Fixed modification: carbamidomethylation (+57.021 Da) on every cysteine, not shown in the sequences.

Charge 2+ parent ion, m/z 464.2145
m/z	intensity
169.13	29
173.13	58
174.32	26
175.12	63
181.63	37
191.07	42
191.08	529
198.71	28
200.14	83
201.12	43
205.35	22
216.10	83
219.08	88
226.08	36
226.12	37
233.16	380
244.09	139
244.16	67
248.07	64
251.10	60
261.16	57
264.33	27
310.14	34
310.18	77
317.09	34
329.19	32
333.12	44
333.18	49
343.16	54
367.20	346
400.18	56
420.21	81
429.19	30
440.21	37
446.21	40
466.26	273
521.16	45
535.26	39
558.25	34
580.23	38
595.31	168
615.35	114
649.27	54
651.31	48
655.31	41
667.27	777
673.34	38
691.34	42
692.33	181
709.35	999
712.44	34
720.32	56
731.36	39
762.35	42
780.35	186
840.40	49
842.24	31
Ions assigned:
709.35,y6
191.08,a2
367.20,y3
466.26,y4
692.33,y6-NH3
595.31,y5
244.09,internal NE
219.08,b2
216.10,internal NE-CO
310.18,y2
400.18,internal NEVG
343.16,internal NEV
840.40,y7
333.12,b3
691.34,y6-H2O
226.08,internal NE-H2O
Rank 1: SMNEVGYK (very strong, 99%)
Theoretical neutral mass: 926.4168 Da; Precursor mass error: -2.5 ppm; Bond coverage: 6 of 7; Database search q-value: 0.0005; From protein: Valine/tyrosine/tryptophan amino-acid permease 1 (TAT1, P38085); Location: 483-490

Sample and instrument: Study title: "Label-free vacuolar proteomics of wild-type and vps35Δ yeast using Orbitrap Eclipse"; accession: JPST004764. This sample is of Saccharomyces cerevisiae origin. Recorded for this sample: strain: BY4741; material: isolated vacuoles; genotype: vps35 deletion; time: stationary phase. The peptides result from digestion with trypsin. The instrument was Orbitrap Eclipse, and the fragmentation method was HCD.